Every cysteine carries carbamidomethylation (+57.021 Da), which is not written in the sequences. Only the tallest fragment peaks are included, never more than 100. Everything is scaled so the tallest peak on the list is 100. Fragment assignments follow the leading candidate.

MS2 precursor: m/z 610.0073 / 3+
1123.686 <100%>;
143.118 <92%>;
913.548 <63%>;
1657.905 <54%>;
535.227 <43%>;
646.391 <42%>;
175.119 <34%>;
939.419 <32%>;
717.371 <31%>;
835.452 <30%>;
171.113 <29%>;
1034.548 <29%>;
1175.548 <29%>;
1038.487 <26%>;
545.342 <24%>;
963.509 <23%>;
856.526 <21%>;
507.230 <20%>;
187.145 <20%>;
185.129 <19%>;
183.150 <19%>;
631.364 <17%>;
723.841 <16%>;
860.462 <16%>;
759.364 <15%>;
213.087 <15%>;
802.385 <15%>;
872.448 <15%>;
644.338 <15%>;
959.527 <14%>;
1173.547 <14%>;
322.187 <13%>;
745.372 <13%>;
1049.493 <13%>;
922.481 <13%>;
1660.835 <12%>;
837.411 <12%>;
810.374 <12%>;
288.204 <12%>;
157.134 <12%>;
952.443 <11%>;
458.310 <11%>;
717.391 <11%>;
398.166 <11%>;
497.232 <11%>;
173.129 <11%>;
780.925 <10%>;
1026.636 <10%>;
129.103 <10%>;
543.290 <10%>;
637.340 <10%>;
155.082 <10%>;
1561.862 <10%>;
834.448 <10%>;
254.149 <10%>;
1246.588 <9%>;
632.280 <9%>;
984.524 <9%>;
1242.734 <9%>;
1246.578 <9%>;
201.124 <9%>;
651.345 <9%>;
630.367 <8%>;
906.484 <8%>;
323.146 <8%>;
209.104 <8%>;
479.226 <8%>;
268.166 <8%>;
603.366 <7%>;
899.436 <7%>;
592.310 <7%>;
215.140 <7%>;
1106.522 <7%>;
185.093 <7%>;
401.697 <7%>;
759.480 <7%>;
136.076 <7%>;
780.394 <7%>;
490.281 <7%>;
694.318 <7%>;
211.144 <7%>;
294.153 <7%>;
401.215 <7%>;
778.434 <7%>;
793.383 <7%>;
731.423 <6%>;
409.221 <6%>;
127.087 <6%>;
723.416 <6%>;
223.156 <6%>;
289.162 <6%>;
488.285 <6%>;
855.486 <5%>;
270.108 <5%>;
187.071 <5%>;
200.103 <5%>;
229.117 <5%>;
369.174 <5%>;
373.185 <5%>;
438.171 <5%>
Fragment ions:
175.119	y1 +R
288.204	y2 +L
458.310	y4 +GI
545.342	y5 +S
646.391	y6 +T
759.480	y7 +I
856.526	y8 +P
913.548	y9 +G
1026.636	y10 +I
1123.686	y11 +P
723.416	y14++ +GQH
780.925	y15++ +D
1657.905	y16 +P
171.113	b2 +AV
268.166	b3 +P
802.385	b8
401.697	b8++
1242.734	y12-H2O
143.118	a2
270.108	internal-PDG
323.146	internal-GQH
398.166	internal-PDGQ
438.171	internal-DGQH
535.227	internal-PDGQH
632.280	internal-PDGQHP
Interpretation: AVPDGQHPIGPITSGILR, probability 99%
Molecular formula: C81H134N24O24
Calculated mass: 1827.0003 Da
Precursor error: -0.1 ppm
Explained intensity: 42%
Cleavages seen: 13 of 17
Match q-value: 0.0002
Protein match: Methylmalonyl-CoA mutase (scpA2, A0ABY3YYR0)
Protein positions: 426-443
Taxon: Streptomyces rimosus
Residues the ladder does not order: A1-V2, G5-H7, G15-I16

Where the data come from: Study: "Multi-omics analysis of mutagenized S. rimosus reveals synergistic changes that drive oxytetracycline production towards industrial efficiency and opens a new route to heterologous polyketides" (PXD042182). The analysed material came from Streptomyces rimosus subsp. rimosus. Experimental condition: material: cells. Protein digestion was performed with trypsin. The spectra were recorded on Q Exactive HF. Fragment m/z values are singly charged equivalents where a charge could be assigned, and as recorded otherwise.